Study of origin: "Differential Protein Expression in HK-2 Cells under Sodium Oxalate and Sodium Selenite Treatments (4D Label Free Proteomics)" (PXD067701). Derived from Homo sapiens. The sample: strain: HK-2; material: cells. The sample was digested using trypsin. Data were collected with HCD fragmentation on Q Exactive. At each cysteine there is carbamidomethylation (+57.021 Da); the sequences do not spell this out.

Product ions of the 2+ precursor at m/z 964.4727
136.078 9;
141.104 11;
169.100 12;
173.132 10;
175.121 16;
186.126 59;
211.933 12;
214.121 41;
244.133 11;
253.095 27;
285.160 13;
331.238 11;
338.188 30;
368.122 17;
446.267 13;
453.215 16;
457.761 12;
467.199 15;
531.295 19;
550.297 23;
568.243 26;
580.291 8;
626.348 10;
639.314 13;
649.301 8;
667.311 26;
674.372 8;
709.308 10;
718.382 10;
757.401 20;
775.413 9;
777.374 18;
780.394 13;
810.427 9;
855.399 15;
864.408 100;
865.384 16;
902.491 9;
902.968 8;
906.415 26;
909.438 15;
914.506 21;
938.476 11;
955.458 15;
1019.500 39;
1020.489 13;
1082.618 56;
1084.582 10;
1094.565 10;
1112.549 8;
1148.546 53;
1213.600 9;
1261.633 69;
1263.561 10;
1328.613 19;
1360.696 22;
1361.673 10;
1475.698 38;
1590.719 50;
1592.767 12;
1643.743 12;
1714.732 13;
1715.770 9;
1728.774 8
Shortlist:
- TVHDDVLELEMDELNR - 0.99
PTMs: none | Mass error: +16.4 ppm | Explained intensity: 54% | Bond coverage: 11 of 15 | Protein match: DNA-dependent protein kinase catalytic subunit (PRKDC, P78527) | Protein positions: 2075-2090 | Protein's organism: Homo sapiens | Precursor neutral mass: 1926.931 Da | Peptide ends: one end was not made by the enzyme | Stretches of unproven order: T1-V2, M11-D12, E13-N15
Fragment assignments: 173.132 is a2; 175.121 is y1; 253.095 is internal-HD; 338.188 is b3; 368.122 is internal-HDD; 453.215 is b4; 531.295 is y4; 568.243 is b5; 639.314 is a6; 649.301 is b6-H2O; 667.311 is b6; 777.374 is y6; 780.394 is b7; 855.399 is y14-H2O++; 864.408 is y14++; 906.415 is y7; 909.438 is b8; 955.458 is parent-H2O++; 1019.500 is y8; 1148.546 is y9; 1261.633 is y10; 1360.696 is y11; 1475.698 is y12; 1590.719 is y13